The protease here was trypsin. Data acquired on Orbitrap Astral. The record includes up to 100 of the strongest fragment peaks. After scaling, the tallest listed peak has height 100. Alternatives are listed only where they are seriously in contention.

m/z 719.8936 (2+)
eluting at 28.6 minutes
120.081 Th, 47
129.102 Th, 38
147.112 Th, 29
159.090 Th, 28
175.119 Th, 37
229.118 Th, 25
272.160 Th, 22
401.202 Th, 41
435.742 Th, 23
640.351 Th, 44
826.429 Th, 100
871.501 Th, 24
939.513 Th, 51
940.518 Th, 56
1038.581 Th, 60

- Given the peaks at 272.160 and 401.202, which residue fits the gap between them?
  Here the gap is 129.042, a match for glutamate (E) with its residue mass of 129.043.

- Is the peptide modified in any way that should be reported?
  No modifications to list.

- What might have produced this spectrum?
  TGLEVIWNHITR (confident)

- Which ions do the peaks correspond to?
  175.12  y1
640.35  y5
826.43  y6
939.51  y7
1038.58  y8
272.16  b3
401.20  b4
229.12  internal-EV
159.09  imm. W
940.52  y7 M+1

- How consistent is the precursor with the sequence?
  A theoretical m/z of 719.8937 puts the error at -0.1 ppm.